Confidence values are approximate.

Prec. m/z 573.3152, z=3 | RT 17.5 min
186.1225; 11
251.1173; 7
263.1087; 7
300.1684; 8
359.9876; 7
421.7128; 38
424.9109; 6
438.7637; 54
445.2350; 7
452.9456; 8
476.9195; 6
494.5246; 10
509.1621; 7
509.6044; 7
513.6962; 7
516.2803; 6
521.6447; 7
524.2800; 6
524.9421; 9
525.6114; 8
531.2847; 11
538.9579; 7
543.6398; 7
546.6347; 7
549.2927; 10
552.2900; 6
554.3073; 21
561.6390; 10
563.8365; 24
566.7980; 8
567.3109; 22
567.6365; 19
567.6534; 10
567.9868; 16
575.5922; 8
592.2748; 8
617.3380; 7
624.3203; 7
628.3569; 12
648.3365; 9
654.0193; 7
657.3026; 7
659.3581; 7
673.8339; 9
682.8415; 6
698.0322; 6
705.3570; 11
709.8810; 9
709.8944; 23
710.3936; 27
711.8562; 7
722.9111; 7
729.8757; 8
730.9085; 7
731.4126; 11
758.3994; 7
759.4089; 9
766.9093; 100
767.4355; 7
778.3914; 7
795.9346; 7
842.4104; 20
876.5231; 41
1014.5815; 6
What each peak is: 186.12 is b_2+, 300.17 is b_3+, 421.71 is b_7++, 438.76 is y_7++, 554.31 is y_13+++, 563.84 is y_9++, 567.31 is p-H2O+++, 567.64 is p-NH3+++, 592.27 is b_5+, 628.36 is y_10++, 705.36 is b_6+, 709.88 is y_11++, 729.88 is b_12++, 758.40 is y_12-NH3++, 766.91 is y_12++, 842.41 is b_7+, 876.52 is y_7+
Candidate: GKNYELHPDKYILK, 0.99
Elemental formula: C80H124N20O22
Bond coverage: 8 of 13
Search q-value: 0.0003
Precursor neutral mass: 1716.924 Da
Order not fixed by the main ion series: P8-I12, L13-K14

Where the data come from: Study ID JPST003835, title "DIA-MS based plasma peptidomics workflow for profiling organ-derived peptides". The biological material was derived from Mus musculus. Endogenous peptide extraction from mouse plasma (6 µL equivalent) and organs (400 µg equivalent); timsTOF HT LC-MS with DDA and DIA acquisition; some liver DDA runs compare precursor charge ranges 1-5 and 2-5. The sample: material: muscle; extract: endogenous peptide extract. Take into account that no protease digestion was applied to these peptides. Tandem mass spectra were obtained on timsTOF HT.